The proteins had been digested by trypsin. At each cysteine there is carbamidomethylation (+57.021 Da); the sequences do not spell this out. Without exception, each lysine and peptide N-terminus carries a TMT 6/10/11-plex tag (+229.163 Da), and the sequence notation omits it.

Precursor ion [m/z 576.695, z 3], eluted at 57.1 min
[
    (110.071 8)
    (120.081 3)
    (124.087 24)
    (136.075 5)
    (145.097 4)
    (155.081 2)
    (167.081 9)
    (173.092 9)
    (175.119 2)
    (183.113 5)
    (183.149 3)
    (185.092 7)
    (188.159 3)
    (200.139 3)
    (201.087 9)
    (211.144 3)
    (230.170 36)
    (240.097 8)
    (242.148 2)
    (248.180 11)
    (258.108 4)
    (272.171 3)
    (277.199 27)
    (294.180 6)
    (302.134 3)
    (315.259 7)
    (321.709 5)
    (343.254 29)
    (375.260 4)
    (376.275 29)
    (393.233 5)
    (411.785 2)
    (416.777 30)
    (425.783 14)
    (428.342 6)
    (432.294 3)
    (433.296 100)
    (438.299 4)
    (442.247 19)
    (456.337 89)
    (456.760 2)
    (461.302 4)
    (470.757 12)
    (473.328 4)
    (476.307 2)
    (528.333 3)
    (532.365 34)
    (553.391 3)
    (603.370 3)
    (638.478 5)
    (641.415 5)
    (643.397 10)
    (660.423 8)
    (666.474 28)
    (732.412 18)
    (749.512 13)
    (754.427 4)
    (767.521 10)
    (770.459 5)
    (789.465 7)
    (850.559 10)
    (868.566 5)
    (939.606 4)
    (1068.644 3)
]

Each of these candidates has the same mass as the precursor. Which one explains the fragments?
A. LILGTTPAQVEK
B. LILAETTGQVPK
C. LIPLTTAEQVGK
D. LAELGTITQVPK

C fits best. Count the b and y ions that match: 3 for A, 4 for B, 13 for C and 3 for D.

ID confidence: confident
Interpreted peaks: 433.296 [y2] | 456.337 [b2] | 230.170 [cleaved tag] | 532.365 [y3] | 376.275 [y1] | 343.254 [b1] | 666.474 [b4] | 749.512 [b5-H2O] | 850.559 [b6-H2O] | 643.397 [y4-NH3] | 767.521 [b5] | 201.087 [internal AE] | 173.092 [internal TA] | 240.097 [internal EQ-H2O] | 660.423 [y4] | 315.259 [a1] | 789.465 [y5] | 428.342 [a2] | 868.566 [b6] | 638.478 [a4] | 145.097 [internal TA-CO] | 258.108 [internal EQ] | 939.606 [b7] | 211.144 [internal IP] | 1068.644 [b8] | 183.149 [internal IP-CO] | 553.391 [b3] | 302.134 [internal TAE] | 155.081 [internal TA-H2O]